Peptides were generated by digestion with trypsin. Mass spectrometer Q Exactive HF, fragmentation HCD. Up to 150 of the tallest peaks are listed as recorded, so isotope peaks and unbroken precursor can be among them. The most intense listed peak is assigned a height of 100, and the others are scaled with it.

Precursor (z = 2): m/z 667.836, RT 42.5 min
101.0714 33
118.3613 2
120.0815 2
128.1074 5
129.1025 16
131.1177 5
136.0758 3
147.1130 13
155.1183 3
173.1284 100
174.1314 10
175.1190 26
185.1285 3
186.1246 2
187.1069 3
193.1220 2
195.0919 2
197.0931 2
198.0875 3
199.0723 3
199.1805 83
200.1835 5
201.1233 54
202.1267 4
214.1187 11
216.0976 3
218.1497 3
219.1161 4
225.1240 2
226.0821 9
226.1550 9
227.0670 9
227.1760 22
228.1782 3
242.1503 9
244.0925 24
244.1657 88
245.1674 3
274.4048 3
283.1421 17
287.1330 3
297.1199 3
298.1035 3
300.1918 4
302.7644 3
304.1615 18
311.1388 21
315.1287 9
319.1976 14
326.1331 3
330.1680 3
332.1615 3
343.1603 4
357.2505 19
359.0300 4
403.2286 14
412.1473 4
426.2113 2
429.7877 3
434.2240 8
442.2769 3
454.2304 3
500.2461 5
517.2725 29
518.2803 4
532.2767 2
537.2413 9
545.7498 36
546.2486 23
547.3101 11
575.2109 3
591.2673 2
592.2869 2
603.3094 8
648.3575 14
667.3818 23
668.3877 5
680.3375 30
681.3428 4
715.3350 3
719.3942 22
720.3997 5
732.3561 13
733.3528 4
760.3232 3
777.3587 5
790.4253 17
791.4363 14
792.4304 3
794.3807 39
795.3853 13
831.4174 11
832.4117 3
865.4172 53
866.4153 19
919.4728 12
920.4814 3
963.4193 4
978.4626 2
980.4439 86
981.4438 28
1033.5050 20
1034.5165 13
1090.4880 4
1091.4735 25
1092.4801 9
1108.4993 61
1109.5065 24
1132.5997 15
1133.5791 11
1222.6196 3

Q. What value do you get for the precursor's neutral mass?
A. 1333.657 Da, the result of (m/z minus 1.00728) times 2.

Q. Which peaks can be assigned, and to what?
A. imm Q at 101.0714; imm Y at 136.0758; y1 at 175.1190; internal NV-CO at 186.1246; a2 at 199.1805; a2 iso1 at 200.1835; internal NV at 214.1187; internal QD-CO at 216.0976; b2 at 227.1760; b2 iso1 at 228.1782; internal LQ at 242.1503; internal QD at 244.0925; y2-NH3 at 287.1330; y2 at 304.1615; internal QDA at 315.1287; y5-NH3^2 at 332.1615; internal NVE at 343.1603; y3 at 403.2286; y4-NH3 at 500.2461; y4 at 517.2725; y4 iso1 at 518.2803; y9-H2O^2 at 545.7498; y9-H2O^2 iso1 at 546.2486; y5 at 680.3375; y5 iso1 at 681.3428; y6-NH3 at 777.3587; y6 at 794.3807; y6 iso1 at 795.3853; y7 at 865.4172; y7 iso1 at 866.4153; y8-NH3 at 963.4193; y8 at 980.4439; y8 iso1 at 981.4438; y9-H2O at 1090.4880; y9-NH3 at 1091.4735; y9-NH3 iso1 at 1092.4801; y9 at 1108.4993; y9 iso1 at 1109.5065

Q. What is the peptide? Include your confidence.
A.
1. LLQDANYNVER, 0.99